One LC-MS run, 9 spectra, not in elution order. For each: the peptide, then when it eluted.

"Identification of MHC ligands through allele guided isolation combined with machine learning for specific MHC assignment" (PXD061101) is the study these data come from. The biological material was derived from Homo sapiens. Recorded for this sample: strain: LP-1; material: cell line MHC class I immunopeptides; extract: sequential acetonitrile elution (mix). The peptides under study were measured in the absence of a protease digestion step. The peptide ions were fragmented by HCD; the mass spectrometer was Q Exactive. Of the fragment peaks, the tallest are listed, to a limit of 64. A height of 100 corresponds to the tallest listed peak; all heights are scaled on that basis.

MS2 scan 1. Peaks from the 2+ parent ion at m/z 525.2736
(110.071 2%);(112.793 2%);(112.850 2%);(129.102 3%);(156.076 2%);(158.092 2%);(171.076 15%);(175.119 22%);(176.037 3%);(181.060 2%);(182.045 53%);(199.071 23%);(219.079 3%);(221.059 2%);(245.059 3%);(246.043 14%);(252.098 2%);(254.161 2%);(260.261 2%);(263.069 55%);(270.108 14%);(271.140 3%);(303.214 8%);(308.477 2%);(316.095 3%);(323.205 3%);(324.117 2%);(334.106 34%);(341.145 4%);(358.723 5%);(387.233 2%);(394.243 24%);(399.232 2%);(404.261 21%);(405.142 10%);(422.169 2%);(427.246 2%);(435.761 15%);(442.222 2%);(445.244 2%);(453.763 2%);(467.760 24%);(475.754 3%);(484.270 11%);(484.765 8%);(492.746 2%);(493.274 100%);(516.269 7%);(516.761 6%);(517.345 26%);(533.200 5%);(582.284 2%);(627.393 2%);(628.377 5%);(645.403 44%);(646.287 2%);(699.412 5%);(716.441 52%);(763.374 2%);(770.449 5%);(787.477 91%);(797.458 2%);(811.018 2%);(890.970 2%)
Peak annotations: y1 +R at 175.119, y2 +K at 303.214, y3 +T at 404.261, y4 +I at 517.345, y5 +Q at 645.403, y5^2 at 323.205, y6 +A at 716.441, y6^2 at 358.723, y7 +A at 787.477, y7^2 at 394.243, y8^2 +M(ox) at 467.760, b2 +DM(ox) at 263.069, b3 +A at 334.106, b4 +A at 405.142, b5 +Q at 533.200, b6 +I at 646.287, y1-NH3 at 158.092, y3-NH3 at 387.233, y5-H2O at 627.393, y5-NH3 at 628.377, y6-NH3 at 699.412, y7-NH3 at 770.449, y8-CH4SO^2 at 435.761, b2-CH4SO at 199.071, b2-H2O at 245.059, b3-CH4SO at 270.108, b3-H2O at 316.095, b4-CH4SO at 341.145, b6-CH4SO at 582.284, p-CH4SO^2 at 493.274, p-H2O^2 at 516.269, p-NH3^2 at 516.761, int M(ox)A at 219.079, int AAQ at 271.140
Top hit: DM(ox)AAQITKR
Posterior probability: 99%
Other candidates: none
Retention time: 2.6 min

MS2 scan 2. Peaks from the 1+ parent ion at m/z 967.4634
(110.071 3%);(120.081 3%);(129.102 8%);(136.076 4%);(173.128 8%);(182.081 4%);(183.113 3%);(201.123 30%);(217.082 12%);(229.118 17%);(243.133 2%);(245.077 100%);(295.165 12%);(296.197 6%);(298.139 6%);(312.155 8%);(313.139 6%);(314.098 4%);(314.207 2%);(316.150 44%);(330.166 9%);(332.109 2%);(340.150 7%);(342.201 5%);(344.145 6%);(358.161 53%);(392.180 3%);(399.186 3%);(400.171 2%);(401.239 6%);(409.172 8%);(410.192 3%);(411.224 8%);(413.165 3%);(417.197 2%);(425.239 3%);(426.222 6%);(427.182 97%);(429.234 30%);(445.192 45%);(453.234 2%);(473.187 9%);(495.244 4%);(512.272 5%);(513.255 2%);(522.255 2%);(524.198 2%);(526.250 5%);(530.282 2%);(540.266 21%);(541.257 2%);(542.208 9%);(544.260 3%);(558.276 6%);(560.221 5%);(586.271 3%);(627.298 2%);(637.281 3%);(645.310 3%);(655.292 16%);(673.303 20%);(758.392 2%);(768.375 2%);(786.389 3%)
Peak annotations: y1 +Y at 182.081, y2 +L at 295.165, y3 +D at 410.192, b2 +DE at 245.077, b3 +I at 358.161, b4 +S at 445.192, b5 +I at 558.276, b6 +D at 673.303, b7 +L at 786.389, y3-H2O at 392.180, b4-H2O at 427.182, b5-H2O at 540.266, b6-H2O at 655.292, b7-H2O at 768.375, a2 at 217.082, a3 at 330.166, a4 at 417.197, a5 at 530.282, a6 at 645.310, a7 at 758.392, int IS-CO at 173.128, int IS-H2O at 183.113, int IS at 201.123, int ID at 229.118, int EI at 243.133, int ISI-H2O at 296.197, int SID-H2O at 298.139, int ISI at 314.207, int SID at 316.150, int IDL at 342.201, int ISID at 429.234, Imm-Y at 136.076
Top hit: DEISIDLY
Posterior probability: 99%
Other candidates: none
Retention time: 76.2 min

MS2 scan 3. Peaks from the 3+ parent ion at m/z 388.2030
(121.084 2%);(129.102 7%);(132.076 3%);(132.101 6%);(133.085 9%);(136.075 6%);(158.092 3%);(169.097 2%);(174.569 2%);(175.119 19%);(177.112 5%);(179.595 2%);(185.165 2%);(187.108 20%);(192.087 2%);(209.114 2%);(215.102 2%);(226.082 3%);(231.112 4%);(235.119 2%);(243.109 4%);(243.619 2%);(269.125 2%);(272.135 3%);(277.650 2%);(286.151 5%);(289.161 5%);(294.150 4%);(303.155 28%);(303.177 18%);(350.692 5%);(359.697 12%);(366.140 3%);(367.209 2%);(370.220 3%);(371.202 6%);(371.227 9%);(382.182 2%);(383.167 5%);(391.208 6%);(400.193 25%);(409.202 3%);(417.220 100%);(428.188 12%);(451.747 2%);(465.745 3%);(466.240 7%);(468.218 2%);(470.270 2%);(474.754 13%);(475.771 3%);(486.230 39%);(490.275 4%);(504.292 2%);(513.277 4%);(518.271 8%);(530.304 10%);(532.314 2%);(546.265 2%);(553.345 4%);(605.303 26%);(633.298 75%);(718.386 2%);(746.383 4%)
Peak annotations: y1 +R at 175.119, y2 +Q at 303.177, y3 +N at 417.220, y3^2 at 209.114, y4 +I at 530.304, y7^2 +RDF at 474.754, b2 +DV at 215.102, b3 +R at 371.202, b4 +D at 486.230, b4^2 at 243.619, b5 +F at 633.298, b6 +I at 746.383, y1-NH3 at 158.092, y2-NH3 at 286.151, y3-NH3 at 400.193, y4-NH3 at 513.277, y7-H2O^2 at 465.745, y7-NH3^2 at 466.240, b4-H2O at 468.218, a2 at 187.108, a5 at 605.303, a6 at 718.386, int NQ at 243.109, int RD at 272.135, int VRDF at 518.271
Top hit: DVRDFINQR
Posterior probability: 99%
Other candidates: none
Retention time: 39.3 min

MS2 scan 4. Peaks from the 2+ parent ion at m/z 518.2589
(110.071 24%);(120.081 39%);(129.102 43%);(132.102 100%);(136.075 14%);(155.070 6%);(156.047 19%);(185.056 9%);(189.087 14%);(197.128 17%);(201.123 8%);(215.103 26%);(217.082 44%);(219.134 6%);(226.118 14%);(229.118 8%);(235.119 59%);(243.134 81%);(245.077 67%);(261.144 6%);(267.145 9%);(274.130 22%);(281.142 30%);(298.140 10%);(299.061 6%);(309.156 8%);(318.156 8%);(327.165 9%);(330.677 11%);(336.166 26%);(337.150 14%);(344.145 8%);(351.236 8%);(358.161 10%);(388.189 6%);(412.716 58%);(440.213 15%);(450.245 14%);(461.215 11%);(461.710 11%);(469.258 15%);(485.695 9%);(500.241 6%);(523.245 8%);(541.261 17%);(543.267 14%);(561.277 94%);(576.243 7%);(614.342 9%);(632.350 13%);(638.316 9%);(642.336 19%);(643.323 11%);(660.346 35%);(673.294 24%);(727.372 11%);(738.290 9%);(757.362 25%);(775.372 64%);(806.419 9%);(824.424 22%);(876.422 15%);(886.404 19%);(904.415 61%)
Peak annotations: y1 +L at 132.102, y2 +E at 261.144, b2 +HP at 235.119, b3 +T at 336.166, b5 +PQ at 561.277, b5^2 at 281.142, b6 +V at 660.346, b6^2 at 330.677, b7 +D at 775.372, b7^2 at 388.189, b8 +E at 904.415, y2-H2O at 243.134, y3-H2O at 358.161, b3-H2O at 318.156, b5-H2O at 543.267, b6-H2O at 642.336, b6-NH3 at 643.323, b7-H2O at 757.362, b8-H2O at 886.404, a6 at 632.350, a8 at 876.422, int VD at 215.103, int DE-CO at 217.082, int PQ at 226.118, int DE at 245.077, int TPQ-H2O at 309.156, int TPQ at 327.165, int VDE at 344.145, int PQVD at 440.213, int PTPQVD at 638.316, Imm-H at 110.071
Top hit: HPTPQVDEL
Posterior probability: 99%
Other candidates: none
Retention time: 32.1 min

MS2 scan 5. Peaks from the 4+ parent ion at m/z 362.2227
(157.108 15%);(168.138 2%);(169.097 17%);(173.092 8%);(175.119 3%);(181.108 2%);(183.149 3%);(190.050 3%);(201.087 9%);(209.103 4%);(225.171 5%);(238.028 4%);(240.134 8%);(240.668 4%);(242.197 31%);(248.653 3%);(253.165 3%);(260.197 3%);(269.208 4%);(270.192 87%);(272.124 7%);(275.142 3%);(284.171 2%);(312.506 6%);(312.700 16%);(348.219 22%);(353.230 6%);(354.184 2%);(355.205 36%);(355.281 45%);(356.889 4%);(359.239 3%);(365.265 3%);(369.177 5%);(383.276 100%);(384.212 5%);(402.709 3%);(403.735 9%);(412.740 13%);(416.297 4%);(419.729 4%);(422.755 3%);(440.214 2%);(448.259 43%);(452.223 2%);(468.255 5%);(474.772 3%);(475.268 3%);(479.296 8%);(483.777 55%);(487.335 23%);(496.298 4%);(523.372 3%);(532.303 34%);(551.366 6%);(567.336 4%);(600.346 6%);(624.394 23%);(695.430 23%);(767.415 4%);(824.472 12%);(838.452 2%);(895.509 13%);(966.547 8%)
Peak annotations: y2 +LK at 260.197, y3 +R at 416.297, y4 +A at 487.335, y5 +H at 624.394, y5^2 at 312.700, y6 +A at 695.430, y6^2 at 348.219, y7 +E at 824.472, y7^2 at 412.740, y8 +A at 895.509, y8^2 at 448.259, y9 +A at 966.547, y9^2 at 483.777, y10^2 +P at 532.303, y10^3 at 355.205, b2 +RL at 270.192, b3 +L at 383.276, b4^2 +P at 240.668, b5 +A at 551.366, y7-H2O^2 at 403.735, y9-H2O^2 at 474.772, y9-NH3^2 at 475.268, b2-NH3 at 253.165, b3-H2O at 365.265, a2 at 242.197, a3 at 355.281, a5 at 523.372, int PA at 169.097, int AE-CO at 173.092, int AH-CO at 181.108, int AE at 201.087, int AH at 209.103, int PAA at 240.134, int AAE at 272.124, int PAAE at 369.177, int PAAEA at 440.214
Top hit: RLLPAAEAHARLK
Posterior probability: 99%
Other candidates: none
Retention time: 20.9 min

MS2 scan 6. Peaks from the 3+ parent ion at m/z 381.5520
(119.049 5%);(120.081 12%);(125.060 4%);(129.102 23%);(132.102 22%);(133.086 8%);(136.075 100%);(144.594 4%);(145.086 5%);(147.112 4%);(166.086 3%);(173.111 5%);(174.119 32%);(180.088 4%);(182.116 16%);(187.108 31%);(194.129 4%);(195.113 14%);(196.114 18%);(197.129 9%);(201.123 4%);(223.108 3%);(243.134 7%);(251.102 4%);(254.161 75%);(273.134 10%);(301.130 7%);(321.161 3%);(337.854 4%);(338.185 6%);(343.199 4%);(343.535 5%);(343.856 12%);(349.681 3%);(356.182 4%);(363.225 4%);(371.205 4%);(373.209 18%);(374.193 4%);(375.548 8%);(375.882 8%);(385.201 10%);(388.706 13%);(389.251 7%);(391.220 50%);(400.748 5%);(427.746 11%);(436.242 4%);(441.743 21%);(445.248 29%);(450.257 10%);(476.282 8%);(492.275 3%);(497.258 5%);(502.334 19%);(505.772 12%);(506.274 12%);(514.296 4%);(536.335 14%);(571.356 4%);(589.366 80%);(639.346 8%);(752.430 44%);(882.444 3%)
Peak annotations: y1 +L at 132.102, y3 +RT at 389.251, y4 +L at 502.334, y5 +S at 589.366, y6 +Y at 752.430, y7^2 +H at 445.248, b2 +RP at 254.161, b3 +H at 391.220, b3^2 at 196.114, b5^2 +YS at 321.161, b8^2 +LRT at 506.274, y5-H2O at 571.356, y7-H2O^2 at 436.242, b3-H2O at 373.209, b3-NH3 at 374.193, b3-H2O^2 at 187.108, a3 at 363.225, p-H2O^3 at 375.548, int SL at 201.123, int YS-CO at 223.108, int YS at 251.102, int HY-CO at 273.134, int HY at 301.130, Imm-Y at 136.075, p-H2O^3+i at 375.882
Top hit: RPHYSLRTL
Posterior probability: 99%
Other candidates: none
Retention time: 23.1 min

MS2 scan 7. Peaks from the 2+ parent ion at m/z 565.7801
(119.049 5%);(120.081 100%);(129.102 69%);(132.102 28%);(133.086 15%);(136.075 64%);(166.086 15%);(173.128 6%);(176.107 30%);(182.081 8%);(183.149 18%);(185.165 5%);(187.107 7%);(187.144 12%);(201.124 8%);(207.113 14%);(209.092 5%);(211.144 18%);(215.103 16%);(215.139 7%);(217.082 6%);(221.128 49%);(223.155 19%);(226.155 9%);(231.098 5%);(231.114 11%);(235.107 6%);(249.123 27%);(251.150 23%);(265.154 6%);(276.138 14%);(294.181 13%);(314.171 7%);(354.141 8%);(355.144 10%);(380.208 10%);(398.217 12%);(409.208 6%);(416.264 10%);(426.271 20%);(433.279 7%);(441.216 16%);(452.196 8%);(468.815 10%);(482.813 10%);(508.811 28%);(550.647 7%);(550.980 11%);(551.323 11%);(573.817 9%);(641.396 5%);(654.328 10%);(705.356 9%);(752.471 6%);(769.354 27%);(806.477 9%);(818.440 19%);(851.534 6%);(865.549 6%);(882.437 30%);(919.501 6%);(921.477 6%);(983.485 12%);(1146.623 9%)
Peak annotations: y1 +F at 166.086, y2 +K at 294.181, y3 +M(ox) at 441.216, y5 +NV at 654.328, y6 +D at 769.354, y7 +I at 882.437, y8 +T at 983.485, b2 +FT at 249.123, y6-CH4SO at 705.356, y7-CH4SO at 818.440, b2-H2O at 231.114, a2 at 221.128, Imm-F at 120.081
Top hit: FTIDNVM(ox)KF
Posterior probability: 99%
Other candidates: none
Retention time: 58.1 min

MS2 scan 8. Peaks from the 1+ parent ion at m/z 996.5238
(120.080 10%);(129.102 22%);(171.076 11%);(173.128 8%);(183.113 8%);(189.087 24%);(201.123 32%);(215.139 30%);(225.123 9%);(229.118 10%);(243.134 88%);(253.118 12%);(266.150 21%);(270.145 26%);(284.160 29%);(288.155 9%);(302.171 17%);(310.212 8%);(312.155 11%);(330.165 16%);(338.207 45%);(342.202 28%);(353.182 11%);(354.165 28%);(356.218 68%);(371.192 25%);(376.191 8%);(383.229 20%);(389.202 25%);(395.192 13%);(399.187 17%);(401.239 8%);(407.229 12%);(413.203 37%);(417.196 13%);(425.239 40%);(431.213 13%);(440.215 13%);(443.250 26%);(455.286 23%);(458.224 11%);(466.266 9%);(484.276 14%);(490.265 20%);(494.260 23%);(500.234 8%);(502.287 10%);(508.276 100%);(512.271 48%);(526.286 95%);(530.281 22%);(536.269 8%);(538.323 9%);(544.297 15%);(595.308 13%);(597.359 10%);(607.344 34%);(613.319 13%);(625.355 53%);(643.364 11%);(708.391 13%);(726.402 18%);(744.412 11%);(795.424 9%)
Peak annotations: y2 +SF at 253.118, y3 +T at 354.165, b2 +EI at 243.134, b3 +I at 356.218, b4 +S at 443.250, b5 +T at 544.297, b6 +V at 643.364, b7 +T at 744.412, y5-H2O at 536.269, b4-H2O at 425.239, b5-H2O at 526.286, b6-H2O at 625.355, b7-H2O at 726.402, a2 at 215.139, int STV-H2O at 270.145, int IST-H2O at 284.160, int STV at 288.155, int IST at 302.171, int STVT at 389.202, int ISTV at 401.239, Imm-F at 120.080
Top hit: EIISTVTSF
Posterior probability: 99%
Other candidates: none
Retention time: 71.0 min

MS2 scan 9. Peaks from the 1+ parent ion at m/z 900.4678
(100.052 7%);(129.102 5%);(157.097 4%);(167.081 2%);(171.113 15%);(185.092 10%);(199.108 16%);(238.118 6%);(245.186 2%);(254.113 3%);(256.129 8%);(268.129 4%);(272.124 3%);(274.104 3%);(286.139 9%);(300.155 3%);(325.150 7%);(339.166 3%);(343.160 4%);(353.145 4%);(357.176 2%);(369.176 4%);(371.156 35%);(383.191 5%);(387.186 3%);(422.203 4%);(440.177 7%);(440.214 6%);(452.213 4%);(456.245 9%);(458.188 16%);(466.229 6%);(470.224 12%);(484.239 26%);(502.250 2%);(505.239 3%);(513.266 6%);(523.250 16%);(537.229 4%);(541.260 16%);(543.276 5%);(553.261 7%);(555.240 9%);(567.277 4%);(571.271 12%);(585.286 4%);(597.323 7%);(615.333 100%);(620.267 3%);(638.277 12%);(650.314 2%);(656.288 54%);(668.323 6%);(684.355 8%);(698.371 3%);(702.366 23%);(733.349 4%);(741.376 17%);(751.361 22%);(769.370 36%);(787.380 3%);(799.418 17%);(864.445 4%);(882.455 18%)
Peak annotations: y2 +LL at 245.186, y6 at 615.333, y7 +S at 702.366, y8 +P at 799.418, b2 +TP at 199.108, b3 +S at 286.139, b4 +P at 383.191, b5 +S at 470.224, b6 +A at 541.260, b7 +D at 656.288, b8 +L at 769.370, y6-H2O at 597.323, y7-H2O at 684.355, b5-H2O at 452.213, b6-H2O at 523.250, b7-H2O at 638.277, b8-H2O at 751.361, a2 at 171.113, a6 at 513.266, a8 at 741.376, p-H2O at 882.455, int PS-CO at 157.097, int PS-H2O at 167.081, int PS at 185.092, int PSA-H2O at 238.118, int SPS-H2O at 254.113, int PSA at 256.129, int SPS at 272.124, int SAD at 274.104, int ADL at 300.155, int SPSA at 343.160, int PSPS at 369.176, int PSAD at 371.156, int SADL at 387.186, int PSPSA at 440.214, int PSADL at 484.239, int PSPSAD at 555.240
Top hit: TPSPSADLL
Posterior probability: 99%
Other candidates: none
Retention time: 53.1 min